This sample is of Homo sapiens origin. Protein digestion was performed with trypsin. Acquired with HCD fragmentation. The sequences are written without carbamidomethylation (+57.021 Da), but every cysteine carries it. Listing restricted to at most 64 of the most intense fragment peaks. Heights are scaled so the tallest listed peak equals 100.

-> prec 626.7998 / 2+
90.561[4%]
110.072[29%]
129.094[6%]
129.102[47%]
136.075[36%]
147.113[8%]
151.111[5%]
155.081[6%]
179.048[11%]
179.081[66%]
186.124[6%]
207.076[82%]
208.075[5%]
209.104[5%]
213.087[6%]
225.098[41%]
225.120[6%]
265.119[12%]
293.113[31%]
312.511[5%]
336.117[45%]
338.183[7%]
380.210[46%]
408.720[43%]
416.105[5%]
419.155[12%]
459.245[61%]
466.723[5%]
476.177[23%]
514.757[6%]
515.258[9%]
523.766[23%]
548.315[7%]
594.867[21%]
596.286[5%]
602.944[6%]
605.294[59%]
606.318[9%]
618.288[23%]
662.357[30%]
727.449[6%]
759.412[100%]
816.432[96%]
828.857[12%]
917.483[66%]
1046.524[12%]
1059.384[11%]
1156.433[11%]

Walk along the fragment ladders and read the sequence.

With a charge of 2+, the precursor at m/z 626.7998 amounts to 1251.585 Da as a neutral molecule.

y ladder as read from the C-terminus, with water plus a proton (19.018) as the base:
y1 147.113: +128.095 = K
y ion 548.315: +401.202 = a gap (residues unknown)
y ion 662.357: +114.042 = perhaps N, or G + G
y ion 759.412: +97.055 = P
y ion 816.432: +57.020 = G
y ion 917.483: +101.051 = T
y ion 1046.524: +129.041 = E
The whole peptide (MH+) lies 206.07 above the last y ion, matching Y with the terminal +43.01

Here is the b series, read from the N-terminus and starting from a proton (1.007):
b1 207.076: +206.069 = Y with the terminal +43.01
b2 336.117: +129.041 = E

That gives [Carbamyl]-YETGP<114.042><401.202>K; these steps do not settle the rest.

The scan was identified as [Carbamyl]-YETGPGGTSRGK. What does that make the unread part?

Gap 114.042 -> GG (114.043)
Gap 401.202 -> TSRG (401.202)
Calculated mass 1251.584 Da; observed 1251.585 Da.

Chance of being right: 0.99
Explained peaks: y8 759.412, y9 816.432, b1 207.076, y10 917.483, a1 179.081, y10^2+ 459.245, y1-H2O 129.102, y8^2+ 380.210, b2 336.117, y9^2+ 408.720, imm(Y) 136.075, y7 662.357, y11^2+ 523.766, b4-H2O 476.177, parent-NH3^2+ 618.288, b3-H2O 419.155, y11 1046.524, y1 147.113, y5 548.315, int GP 155.081, y11-H2O^2+ 514.757, y2-H2O 186.124